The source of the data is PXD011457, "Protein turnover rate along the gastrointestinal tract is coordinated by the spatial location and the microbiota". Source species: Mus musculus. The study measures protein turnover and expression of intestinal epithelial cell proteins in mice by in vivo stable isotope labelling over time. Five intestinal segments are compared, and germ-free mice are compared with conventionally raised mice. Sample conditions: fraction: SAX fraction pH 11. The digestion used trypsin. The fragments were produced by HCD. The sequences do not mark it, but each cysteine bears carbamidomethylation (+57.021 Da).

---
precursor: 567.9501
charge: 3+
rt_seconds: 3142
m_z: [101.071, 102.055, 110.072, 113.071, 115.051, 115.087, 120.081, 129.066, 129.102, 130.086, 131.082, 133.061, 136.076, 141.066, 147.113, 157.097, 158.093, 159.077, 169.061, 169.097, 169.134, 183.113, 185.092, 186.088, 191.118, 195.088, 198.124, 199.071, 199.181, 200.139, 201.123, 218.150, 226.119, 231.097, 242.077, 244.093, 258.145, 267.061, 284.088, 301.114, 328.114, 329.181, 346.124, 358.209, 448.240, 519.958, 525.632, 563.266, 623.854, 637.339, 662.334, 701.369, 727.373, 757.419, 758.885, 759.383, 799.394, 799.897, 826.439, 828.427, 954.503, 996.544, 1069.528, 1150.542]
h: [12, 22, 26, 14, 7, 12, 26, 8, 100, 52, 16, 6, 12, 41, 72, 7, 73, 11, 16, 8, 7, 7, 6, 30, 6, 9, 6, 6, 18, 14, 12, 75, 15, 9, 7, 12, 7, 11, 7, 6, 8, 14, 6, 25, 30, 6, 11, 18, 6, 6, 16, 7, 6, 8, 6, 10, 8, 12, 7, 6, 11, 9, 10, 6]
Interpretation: NADQVERNIVDTEAK
Match confidence: 0.99
Close rivals: nothing close
Modified residues: none
Elemental formula: C69H116N22O28
Calculated mass: 1700.8329 Da
Error: -2.6 ppm
Explained intensity: 59%
Species: Mus musculus
Neutral mass: 1700.828 Da
Identified fragments: 101.071 Q immonium | 102.055 E immonium | 129.102 y_1-H2O | 130.086 y_1-NH3 | 147.113 y_1 | 158.093 a_2 | 169.061 b_2-NH3 | 186.088 b_2 | 200.139 y_2-H2O | 201.123 y_2-NH3 | 218.150 y_2 | 231.097 internal TE | 244.093 internal DQ | 284.088 b_3-NH3 | 301.114 b_3 | 328.114 internal DTE-H2O | 329.181 y_3-H2O | 346.124 internal DTE | 448.240 y_4 | 563.266 y_5 | 637.339 y_11++ | 662.334 y_6 | 701.369 y_12++ | 758.885 y_13++ | 759.383 y_13++ isotope